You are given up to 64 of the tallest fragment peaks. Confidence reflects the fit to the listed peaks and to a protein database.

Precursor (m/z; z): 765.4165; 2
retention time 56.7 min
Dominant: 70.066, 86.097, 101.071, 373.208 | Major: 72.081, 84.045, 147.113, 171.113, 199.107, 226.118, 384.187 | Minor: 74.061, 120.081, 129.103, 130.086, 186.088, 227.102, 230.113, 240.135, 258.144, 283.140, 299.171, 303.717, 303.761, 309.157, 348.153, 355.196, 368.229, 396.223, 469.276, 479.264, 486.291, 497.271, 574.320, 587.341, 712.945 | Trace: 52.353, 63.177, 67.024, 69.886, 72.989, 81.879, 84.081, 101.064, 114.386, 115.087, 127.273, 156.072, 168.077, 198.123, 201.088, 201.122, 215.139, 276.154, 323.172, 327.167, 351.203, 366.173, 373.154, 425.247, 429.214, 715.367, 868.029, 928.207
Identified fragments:
m/z 147.113: y1 +K
m/z 276.154: y2 +E
m/z 373.208: y3 +P
m/z 486.291: y4 +L
m/z 587.341: y5 +T
m/z 199.107: b2 +TP
m/z 327.167: b3 +Q
m/z 384.187: b4 +G
m/z 497.271: b5 +I
m/z 129.103: y1-H2O
m/z 130.086: y1-NH3
m/z 258.144: y2-H2O
m/z 355.196: y3-H2O
m/z 309.157: b3-H2O
m/z 366.173: b4-H2O
m/z 479.264: b5-H2O
m/z 74.061: a1
m/z 171.113: a2
m/z 299.171: a3
m/z 469.276: a5
m/z 186.088: internal QG
m/z 198.123: internal PQ-CO
m/z 201.088: internal AE
m/z 201.122: internal VT
m/z 215.139: internal TL
m/z 226.118: internal PQ
m/z 227.102: internal PE
m/z 283.140: internal PQG
m/z 348.153: internal FAE
m/z 396.223: internal PQGI
m/z 70.066: immonium P
m/z 72.081: immonium V
m/z 84.045: immonium E-H2O
m/z 84.081: immonium K-NH3
m/z 86.097: immonium L/I
m/z 101.071: immonium Q
m/z 120.081: immonium F
Putative peptide: TPQGIFAEVTLPEK [99%]
Modifications: none; Formula: C70H112N16O22; Calculated mass: 1528.8137 Da; Explained intensity: 83%; Species: Fructobacillus tropaeoli; Neutral mass: 1528.818 Da

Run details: The sample was taken from Fructobacillus tropaeoli. The sample: strain: CRL 2034; material: cell-free extract; medium: MRSf; time: 24 h growth; extract: size-exclusion chromatography selenium peak fraction, trypsin digest. Peptides were produced with trypsin as the protease. Instrument used: Q Exactive HF. Fragmentation used: HCD.